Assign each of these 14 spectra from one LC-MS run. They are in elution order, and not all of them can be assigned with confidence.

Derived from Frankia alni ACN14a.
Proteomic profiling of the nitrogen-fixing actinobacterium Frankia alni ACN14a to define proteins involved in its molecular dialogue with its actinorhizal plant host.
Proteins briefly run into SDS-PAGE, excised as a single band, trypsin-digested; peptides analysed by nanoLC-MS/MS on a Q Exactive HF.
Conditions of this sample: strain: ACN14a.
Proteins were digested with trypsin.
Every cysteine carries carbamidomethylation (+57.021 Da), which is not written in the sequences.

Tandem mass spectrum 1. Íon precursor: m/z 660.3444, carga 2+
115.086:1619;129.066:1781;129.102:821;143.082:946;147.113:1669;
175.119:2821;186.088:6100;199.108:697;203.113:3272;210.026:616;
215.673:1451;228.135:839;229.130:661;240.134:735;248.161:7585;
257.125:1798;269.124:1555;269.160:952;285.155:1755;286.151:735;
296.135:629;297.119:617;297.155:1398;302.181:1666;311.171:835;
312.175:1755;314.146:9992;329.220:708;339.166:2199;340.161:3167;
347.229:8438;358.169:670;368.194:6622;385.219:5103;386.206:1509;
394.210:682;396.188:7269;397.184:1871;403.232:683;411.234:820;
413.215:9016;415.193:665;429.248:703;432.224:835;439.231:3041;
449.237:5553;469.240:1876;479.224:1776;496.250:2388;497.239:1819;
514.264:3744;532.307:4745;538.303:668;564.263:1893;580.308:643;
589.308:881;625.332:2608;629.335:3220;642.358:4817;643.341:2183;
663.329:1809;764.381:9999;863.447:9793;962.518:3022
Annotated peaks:
a2 115.086
b2 143.082
y1 175.119
internal AGG 186.088
a4 229.130
b4 257.125
y2 312.175
b5-H2O 340.161
b5 358.169
y7++ 432.224
b6-H2O 439.231
y3 449.237
b7-H2O 538.303
y4 564.263
y11-H2O++ 580.308
y11++ 589.308
y5 663.329
y6 764.381
y7 863.447
y8 962.518
First choice: AAGGTVVTVDHHR
Match confidence: secure
Alternative assignments: -
Precursor mass error: +0.0 ppm
Explained intensity: 33%
Cleavages seen: 10 of 12

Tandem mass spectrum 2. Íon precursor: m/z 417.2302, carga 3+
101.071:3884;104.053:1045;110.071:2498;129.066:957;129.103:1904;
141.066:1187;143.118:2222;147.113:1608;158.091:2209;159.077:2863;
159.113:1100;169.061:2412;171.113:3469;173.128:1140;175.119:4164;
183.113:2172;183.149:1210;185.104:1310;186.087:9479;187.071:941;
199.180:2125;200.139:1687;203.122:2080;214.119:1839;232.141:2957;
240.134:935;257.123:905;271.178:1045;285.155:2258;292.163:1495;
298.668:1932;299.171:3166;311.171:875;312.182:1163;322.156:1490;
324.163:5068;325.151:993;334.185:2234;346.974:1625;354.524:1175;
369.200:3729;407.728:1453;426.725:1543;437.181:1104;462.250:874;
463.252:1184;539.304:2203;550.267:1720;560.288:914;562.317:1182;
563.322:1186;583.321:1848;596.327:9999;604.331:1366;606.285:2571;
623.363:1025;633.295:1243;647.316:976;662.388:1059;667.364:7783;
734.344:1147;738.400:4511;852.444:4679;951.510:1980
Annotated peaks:
immonium Q 101.071
immonium H 110.071
internal AG 129.066
a2 143.118
y1-NH3 158.091
b2 171.113
y1 175.119
y3++ 185.104
internal GQ 186.087
internal VN 214.119
y2 232.141
internal NAA 257.123
a3 271.178
internal GQV 285.155
y6++ 298.668
b3 299.171
y7++ 334.185
y3 369.200
y9++ 426.725
y5 539.304
y12-NH3++ 560.288
b6 583.321
y6 596.327
y7 667.364
y8 738.400
y9 852.444
y10 951.510
First choice: IGQVNAAGGIHGR
Match confidence: secure
Alternative assignments: -
Precursor mass error: +0.0 ppm
Explained intensity: 60%
Cleavages seen: 10 of 12

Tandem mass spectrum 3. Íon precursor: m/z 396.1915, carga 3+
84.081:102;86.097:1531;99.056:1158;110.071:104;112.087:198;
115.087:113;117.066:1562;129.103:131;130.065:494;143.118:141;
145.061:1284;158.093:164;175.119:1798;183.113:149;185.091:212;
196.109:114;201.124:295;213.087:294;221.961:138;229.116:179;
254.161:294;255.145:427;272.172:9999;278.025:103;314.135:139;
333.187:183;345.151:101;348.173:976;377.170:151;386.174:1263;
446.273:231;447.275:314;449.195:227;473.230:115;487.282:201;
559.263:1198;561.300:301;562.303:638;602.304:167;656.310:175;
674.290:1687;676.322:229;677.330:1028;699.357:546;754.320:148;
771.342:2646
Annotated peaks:
immonium R-NH3 112.087
a2 117.066
b2 145.061
y1-NH3 158.093
y1 175.119
internal SP 185.091
internal PD 213.087
y2-H2O 254.161
y2-NH3 255.145
y2 272.172
internal PDT 314.135
y8+++ 348.173
b8-H2O++ 449.195
y7++ 473.230
internal DTWR 559.263
internal PDTWRD 771.342
First choice: GSPDTWRDPR
Match confidence: probable
Alternative assignments: -
Precursor mass error: -0.0 ppm
Explained intensity: 64%
Cleavages seen: 4 of 9
Probably co-isolated: IDDLASR/2 at m/z 395.21, with b2 229.116, y3 333.187, y4 446.273, y5 561.300, y6 676.322

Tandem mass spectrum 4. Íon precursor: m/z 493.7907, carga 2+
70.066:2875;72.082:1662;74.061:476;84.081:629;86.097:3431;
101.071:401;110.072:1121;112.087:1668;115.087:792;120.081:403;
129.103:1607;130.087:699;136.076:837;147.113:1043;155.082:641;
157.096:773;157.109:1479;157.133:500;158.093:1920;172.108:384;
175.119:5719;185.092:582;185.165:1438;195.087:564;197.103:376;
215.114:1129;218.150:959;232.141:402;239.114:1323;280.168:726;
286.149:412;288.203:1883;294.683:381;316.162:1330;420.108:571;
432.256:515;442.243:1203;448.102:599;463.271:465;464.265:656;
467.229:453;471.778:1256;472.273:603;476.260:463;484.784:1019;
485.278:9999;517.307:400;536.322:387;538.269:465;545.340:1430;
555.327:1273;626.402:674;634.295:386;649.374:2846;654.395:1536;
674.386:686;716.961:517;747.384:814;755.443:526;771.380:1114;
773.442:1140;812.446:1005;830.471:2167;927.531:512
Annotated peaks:
immonium V 72.082
immonium T 74.061
immonium L/I 86.097
immonium R-NH3 112.087
internal GV-CO 129.103
internal GV 157.096
y1-H2O 157.109
y1-NH3 158.093
y1 175.119
b2-NH3 197.103
y2-NH3 215.114
y2 232.141
y3-NH3 316.162
y4 432.256
b4 442.243
p-H2O++ 484.784
p-NH3++ 485.278
y5 545.340
b5 555.327
a6 626.402
b6 654.395
y6 674.386
b7 755.443
y7 773.442
y8 830.471
First choice: RGVEIVTGR
Match confidence: secure
Alternative assignments: -
Precursor mass error: -0.0 ppm
Explained intensity: 58%
Cleavages seen: 8 of 8

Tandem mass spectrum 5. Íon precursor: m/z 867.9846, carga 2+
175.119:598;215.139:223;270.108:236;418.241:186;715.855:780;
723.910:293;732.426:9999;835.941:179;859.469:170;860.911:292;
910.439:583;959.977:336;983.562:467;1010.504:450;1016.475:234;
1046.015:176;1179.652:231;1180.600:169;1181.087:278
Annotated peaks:
y1 175.119
internal TL 215.139
internal GDP 270.108
y14-NH3++ 723.910
y14++ 732.426
p-NH3++ 859.469
y9 983.562
y11-NH3 1179.652
First choice: VGDPAVGRPAQVAQTLR
Match confidence: uncertain
Alternative assignments: -

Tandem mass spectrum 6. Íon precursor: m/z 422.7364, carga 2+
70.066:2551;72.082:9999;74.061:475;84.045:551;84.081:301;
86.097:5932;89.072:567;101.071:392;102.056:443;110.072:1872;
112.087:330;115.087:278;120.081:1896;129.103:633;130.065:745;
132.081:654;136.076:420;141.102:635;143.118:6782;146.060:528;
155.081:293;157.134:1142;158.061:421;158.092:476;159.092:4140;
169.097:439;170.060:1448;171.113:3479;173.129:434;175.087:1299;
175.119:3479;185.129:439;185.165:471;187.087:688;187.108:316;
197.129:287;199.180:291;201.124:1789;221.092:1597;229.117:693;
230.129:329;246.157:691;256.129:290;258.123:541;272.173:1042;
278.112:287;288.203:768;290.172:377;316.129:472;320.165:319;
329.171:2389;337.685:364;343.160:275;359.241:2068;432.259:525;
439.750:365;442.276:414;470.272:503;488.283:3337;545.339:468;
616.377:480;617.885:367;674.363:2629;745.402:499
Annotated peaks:
immonium V 72.082
immonium E-H2O 84.045
immonium L/I 86.097
immonium E 102.056
immonium R-NH3 112.087
a2 143.118
internal LA-CO 157.134
y1-NH3 158.092
immonium W 159.092
b2 171.113
y1 175.119
internal LA 185.129
internal AW-CO 230.129
y2 246.157
internal AW 258.123
internal WE 316.129
y5-NH3++ 329.171
y5++ 337.685
y3 359.241
y4-H2O 470.272
y4 488.283
y5 674.363
y6 745.402
First choice: VAWELAR
Match confidence: secure
Alternative assignments: -
Precursor mass error: -2.4 ppm
Explained intensity: 64%
Cleavages seen: 6 of 6

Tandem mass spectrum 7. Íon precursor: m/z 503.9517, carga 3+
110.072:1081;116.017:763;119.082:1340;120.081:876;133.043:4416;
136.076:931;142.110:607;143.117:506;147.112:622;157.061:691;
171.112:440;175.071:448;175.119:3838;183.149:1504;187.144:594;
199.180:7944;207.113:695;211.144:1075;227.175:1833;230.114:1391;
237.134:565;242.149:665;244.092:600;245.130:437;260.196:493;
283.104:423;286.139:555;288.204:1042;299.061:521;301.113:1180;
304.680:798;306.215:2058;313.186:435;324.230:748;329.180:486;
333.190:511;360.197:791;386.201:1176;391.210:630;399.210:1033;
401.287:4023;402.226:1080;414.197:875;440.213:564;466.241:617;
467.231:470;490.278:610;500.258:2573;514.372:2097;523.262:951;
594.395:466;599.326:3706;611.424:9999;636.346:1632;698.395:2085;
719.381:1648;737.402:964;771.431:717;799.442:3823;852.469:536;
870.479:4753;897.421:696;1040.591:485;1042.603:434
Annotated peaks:
immonium H 110.072
y1 175.119
a2 199.180
b2 227.175
internal AGL 242.149
internal GDA 244.092
internal IGD 286.139
internal GDAG 301.113
internal AGLA 313.186
y3 399.210
y4 500.258
y5 599.326
y6 698.395
y7 799.442
y8-H2O 852.469
y8 870.479
y10 1040.591
First choice: LIGDAGLATVVTSHR
Match confidence: secure
Alternative assignments: -
Precursor mass error: +1.4 ppm
Explained intensity: 40%
Cleavages seen: 9 of 14

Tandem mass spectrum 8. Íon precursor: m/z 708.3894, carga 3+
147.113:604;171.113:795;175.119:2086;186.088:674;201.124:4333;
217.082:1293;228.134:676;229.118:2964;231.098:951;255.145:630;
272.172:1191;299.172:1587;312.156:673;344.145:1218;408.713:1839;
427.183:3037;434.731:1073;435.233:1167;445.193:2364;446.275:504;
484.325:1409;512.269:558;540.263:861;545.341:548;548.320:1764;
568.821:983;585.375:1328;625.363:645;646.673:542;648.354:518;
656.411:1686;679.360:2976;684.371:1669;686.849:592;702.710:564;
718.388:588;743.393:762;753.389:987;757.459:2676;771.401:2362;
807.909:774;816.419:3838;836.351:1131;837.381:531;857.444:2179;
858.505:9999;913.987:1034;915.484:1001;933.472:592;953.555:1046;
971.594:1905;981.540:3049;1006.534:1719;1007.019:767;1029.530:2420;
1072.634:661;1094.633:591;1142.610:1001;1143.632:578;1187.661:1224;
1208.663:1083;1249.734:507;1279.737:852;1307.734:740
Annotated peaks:
y1 175.119
y2-NH3 255.145
y2 272.172
y6++ 408.713
b8++ 434.731
y3 435.233
y4 548.320
y5 679.360
b6 684.371
p-NH3+++ 702.710
b7-H2O 753.389
b7 771.401
y6 816.419
y7 915.484
b9 981.540
y8 1029.530
y9 1142.610
b11 1208.663
a12 1279.737
b12 1307.734
First choice: LRELGDSPIINVHMIYPR
Match confidence: secure
Alternative assignments: -
Precursor mass error: +5.0 ppm
Explained intensity: 35%
Cleavages seen: 12 of 17

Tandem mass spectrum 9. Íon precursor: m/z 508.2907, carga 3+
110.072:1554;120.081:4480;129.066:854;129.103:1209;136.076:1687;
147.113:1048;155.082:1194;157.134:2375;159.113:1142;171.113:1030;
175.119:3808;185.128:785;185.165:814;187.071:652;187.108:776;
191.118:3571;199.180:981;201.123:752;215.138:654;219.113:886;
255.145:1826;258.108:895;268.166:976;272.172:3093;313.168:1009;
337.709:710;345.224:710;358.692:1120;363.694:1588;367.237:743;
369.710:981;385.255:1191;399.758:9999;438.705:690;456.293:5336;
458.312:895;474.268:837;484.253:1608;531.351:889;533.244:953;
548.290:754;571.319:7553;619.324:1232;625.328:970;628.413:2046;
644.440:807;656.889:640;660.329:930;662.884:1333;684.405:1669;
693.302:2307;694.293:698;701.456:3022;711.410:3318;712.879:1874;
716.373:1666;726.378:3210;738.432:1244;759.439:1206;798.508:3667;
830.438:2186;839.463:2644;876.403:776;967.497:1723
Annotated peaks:
a2 171.113
y1 175.119
y2-NH3 255.145
y2 272.172
b6++ 363.694
y3 385.255
y4 456.293
b4 484.253
y5 571.319
internal PERLE 625.328
y11++ 662.884
y6 684.405
y12++ 711.410
b6 726.378
b7 839.463
First choice: TPERLELLDAIPR
Match confidence: secure
Alternative assignments: -
Precursor mass error: -0.8 ppm
Explained intensity: 35%
Cleavages seen: 10 of 12

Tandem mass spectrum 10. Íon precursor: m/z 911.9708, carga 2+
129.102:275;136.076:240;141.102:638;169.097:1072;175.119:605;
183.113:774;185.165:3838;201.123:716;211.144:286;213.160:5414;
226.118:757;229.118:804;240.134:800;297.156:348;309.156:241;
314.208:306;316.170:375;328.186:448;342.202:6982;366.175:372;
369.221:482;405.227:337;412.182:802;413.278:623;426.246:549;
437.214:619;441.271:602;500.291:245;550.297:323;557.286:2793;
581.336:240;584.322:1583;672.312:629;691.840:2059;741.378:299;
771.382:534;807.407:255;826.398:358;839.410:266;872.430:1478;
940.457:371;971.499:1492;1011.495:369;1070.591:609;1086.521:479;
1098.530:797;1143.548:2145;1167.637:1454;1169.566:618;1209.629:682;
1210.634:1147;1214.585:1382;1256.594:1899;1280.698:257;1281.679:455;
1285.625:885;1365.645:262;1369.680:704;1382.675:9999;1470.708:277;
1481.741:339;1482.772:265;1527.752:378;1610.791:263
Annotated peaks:
internal PA-CO 141.102
internal PA 169.097
y1 175.119
internal VT-H2O 183.113
a2 185.165
internal VT 201.123
b2 213.160
internal VE 229.118
internal PAA 240.134
internal PAAG 297.156
a3 314.208
internal VEV 328.186
b3 342.202
y3 369.221
internal PAAGD 412.182
a4 413.278
y4 426.246
b4 441.271
y5 557.286
y6 672.312
y14++ 691.840
y15++ 741.378
y7 771.382
y8 872.430
y9 971.499
y10 1086.521
y11 1143.548
y12 1214.585
y13 1285.625
y14-NH3 1365.645
y14 1382.675
y15 1481.741
y16 1610.791
First choice: LVEVPAAGDVTVDMGPPR
Match confidence: secure
Alternative assignments: -
Precursor mass error: -1.3 ppm
Explained intensity: 75%
Cleavages seen: 15 of 17

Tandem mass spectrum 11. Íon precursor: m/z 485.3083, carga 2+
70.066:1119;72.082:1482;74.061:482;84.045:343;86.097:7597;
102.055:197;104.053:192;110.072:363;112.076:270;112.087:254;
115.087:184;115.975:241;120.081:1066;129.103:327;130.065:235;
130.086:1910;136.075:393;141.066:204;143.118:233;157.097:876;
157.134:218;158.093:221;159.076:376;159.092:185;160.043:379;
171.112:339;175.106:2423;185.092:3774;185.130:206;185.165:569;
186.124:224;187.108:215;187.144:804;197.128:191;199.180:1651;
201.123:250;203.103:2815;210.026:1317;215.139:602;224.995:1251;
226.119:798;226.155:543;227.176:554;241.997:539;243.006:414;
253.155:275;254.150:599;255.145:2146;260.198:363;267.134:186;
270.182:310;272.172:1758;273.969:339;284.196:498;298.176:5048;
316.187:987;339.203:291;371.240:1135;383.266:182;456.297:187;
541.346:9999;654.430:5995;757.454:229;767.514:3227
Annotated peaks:
immonium P 70.066
immonium V 72.082
a1 74.061
immonium L/I 86.097
immonium R-NH3 112.087
internal LG-CO 143.118
y1-NH3 158.093
internal LG 171.112
a2 175.106
b2-H2O 185.092
internal TL-CO 187.144
internal VP 197.128
internal LL-CO 199.180
b2 203.103
internal TL 215.139
internal LL 227.176
y2-NH3 255.145
internal GLV 270.182
y2 272.172
internal LLG 284.196
b3-H2O 298.176
b3 316.187
y3 371.240
internal LGLV 383.266
y5 541.346
y6 654.430
y7 767.514
First choice: TTLLGLVPR
Match confidence: secure
Alternative assignments: -
Precursor mass error: +0.2 ppm
Explained intensity: 77%
Cleavages seen: 5 of 8

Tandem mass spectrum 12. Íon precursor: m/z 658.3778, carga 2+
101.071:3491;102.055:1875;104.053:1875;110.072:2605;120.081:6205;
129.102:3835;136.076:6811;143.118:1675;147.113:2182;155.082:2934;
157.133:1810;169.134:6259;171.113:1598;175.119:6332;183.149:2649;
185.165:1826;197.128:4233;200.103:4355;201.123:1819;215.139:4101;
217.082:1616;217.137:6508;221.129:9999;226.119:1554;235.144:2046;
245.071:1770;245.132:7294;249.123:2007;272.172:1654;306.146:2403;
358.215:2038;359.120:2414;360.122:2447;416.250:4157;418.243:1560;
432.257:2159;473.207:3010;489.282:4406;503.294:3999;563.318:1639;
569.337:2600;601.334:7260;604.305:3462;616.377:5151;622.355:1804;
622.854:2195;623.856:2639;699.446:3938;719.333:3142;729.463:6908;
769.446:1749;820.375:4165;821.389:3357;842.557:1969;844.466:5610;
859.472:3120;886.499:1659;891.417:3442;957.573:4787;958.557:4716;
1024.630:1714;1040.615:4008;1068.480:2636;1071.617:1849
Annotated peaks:
immonium M 104.053
y1 175.119
a2 183.149
internal PM[Oxidation]D 360.122
y4 432.257
b4 473.207
y5 503.294
y11-CH4SO++ 569.337
y11++ 601.334
y6 616.377
y7 729.463
y9 957.573
y10-CH4SO 1040.615
First choice: LPM[Oxidation]DILLAGVTR as its M+1 isotope
Match confidence: probable
Alternative assignments: -
Explained intensity: 25%
Cleavages seen: 8 of 11
Probably co-isolated: TFGMDAMFPTAK/2 at m/z 658.80, with y1 147.113, b2 249.123, b3 306.146, y4 416.250, y5 563.318, y10 1068.480

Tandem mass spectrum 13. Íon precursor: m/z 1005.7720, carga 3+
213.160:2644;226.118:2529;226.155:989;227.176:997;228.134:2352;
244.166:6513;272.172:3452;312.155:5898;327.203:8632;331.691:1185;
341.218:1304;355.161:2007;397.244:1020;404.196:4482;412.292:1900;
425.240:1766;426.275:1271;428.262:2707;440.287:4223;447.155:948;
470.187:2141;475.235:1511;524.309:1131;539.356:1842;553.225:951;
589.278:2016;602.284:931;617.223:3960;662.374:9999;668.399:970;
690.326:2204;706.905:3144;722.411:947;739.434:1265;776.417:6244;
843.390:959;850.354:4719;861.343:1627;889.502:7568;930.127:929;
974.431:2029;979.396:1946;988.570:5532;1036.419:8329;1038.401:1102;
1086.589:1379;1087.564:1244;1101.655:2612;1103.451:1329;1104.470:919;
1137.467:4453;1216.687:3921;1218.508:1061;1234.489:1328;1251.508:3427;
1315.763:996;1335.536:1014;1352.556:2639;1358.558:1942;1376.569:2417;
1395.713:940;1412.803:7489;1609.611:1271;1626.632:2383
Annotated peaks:
b2 213.160
y2-H2O 226.155
y2 244.166
b3 327.203
internal LNL 341.218
y3 404.196
a4 412.292
b4 440.287
internal EAMD 447.155
y4 475.235
b5 539.356
y5 589.278
b6 668.399
y6 690.326
b7-NH3 722.411
b7 739.434
y7 850.354
y8 979.396
y9 1036.419
y10 1137.467
y11-NH3 1234.489
y11 1251.508
y12-NH3 1335.536
y12 1352.556
y15-NH3 1609.611
y15 1626.632
First choice: VLNLVEAMDAEGFGGCTNTGECTNACPK
Match confidence: secure
Alternative assignments: -
Precursor mass error: +2.1 ppm
Explained intensity: 43%
Cleavages seen: 18 of 27
Probably co-isolated: ILPQEDM[Oxidation]PFLEDGTPVDIVLNPHGVPR/3 at m/z 1005.52, with b2 227.176, y2 272.172, y4 428.262, y6 662.374, y7 776.417, b7 843.390, y8 889.502, y9 988.570, y10 1101.655, y11 1216.687, y13 1412.803

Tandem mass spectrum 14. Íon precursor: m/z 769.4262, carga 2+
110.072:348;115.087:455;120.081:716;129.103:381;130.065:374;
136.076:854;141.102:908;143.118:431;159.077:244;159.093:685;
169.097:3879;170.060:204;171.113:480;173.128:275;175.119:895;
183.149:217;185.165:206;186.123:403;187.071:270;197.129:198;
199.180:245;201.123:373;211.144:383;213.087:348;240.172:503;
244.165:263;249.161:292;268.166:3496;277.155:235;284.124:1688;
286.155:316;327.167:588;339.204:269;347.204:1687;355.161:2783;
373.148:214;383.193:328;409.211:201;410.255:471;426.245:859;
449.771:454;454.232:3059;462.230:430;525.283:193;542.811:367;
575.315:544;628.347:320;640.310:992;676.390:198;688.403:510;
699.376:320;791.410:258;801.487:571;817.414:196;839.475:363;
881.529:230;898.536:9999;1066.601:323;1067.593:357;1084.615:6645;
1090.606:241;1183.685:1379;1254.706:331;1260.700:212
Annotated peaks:
internal PA-CO 141.102
internal AV-CO 143.118
a2 159.077
immonium W 159.093
internal PA 169.097
internal AV 171.113
y1 175.119
internal PL-CO 183.149
b2 187.071
internal PL 211.144
internal DP 213.087
internal PAV 268.166
b3 284.124
internal VW 286.155
a4 327.167
y3 347.204
b4 355.161
internal DPAV 383.193
y8++ 449.771
b5 454.232
y4 462.230
y9++ 542.811
y5 575.315
b6 640.310
y12++ 676.390
y6 688.403
y7 801.487
y8 898.536
y9-H2O 1066.601
y9-NH3 1067.593
y9 1084.615
y10 1183.685
First choice: ADPAVWPLLLDATR
Match confidence: secure
Alternative assignments: -
Precursor mass error: +5.1 ppm
Explained intensity: 81%
Cleavages seen: 11 of 13